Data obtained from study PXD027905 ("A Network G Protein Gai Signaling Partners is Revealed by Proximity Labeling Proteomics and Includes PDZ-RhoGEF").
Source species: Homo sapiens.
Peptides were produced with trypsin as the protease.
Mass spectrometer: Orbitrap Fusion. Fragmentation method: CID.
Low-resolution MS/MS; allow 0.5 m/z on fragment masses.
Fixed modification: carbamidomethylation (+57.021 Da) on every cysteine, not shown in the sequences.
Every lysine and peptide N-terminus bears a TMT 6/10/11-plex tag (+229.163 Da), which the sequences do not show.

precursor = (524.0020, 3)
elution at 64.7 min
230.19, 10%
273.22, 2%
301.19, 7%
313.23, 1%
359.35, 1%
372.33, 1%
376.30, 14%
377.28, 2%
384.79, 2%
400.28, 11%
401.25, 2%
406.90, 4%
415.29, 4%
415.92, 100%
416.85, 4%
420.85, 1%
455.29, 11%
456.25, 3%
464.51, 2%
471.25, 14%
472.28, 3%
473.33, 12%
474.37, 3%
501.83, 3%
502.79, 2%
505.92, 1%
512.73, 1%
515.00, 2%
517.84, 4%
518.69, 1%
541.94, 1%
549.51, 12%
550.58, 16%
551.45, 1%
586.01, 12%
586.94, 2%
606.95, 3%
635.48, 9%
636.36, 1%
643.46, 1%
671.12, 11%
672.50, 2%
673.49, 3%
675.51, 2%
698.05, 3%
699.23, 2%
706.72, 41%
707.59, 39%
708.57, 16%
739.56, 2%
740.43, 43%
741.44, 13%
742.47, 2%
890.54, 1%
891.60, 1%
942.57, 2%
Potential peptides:
1) AVAPGDKPK: 0.99
Mass error: -1.1 ppm; Backbone bonds with an ion: 7 of 8; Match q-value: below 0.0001; Protein match: Anion exchange protein 2 (SLC4A2, P04920); Taxon: Homo sapiens; Observed mass: 1568.984 Da; Order not shown by the fragments: G5-D6
Assigned peaks: a1 (273.22); b1 (301.19); y1 (376.30); y1 isotope (377.28); b2 (400.28); b2 isotope (401.25); y3^2+ (415.92); y2-H2O (455.29); y2-H2O isotope (456.25); y4-H2O^2+ (464.51); b3 (471.25); b3 isotope (472.28); y2 (473.33); y2 isotope (474.37); y5^2+ (501.83); b7^2+ (549.51); y6^2+ (550.58); y7^2+ (586.01); y8^2+ (635.48); b6 (740.43); b6 isotope (741.44)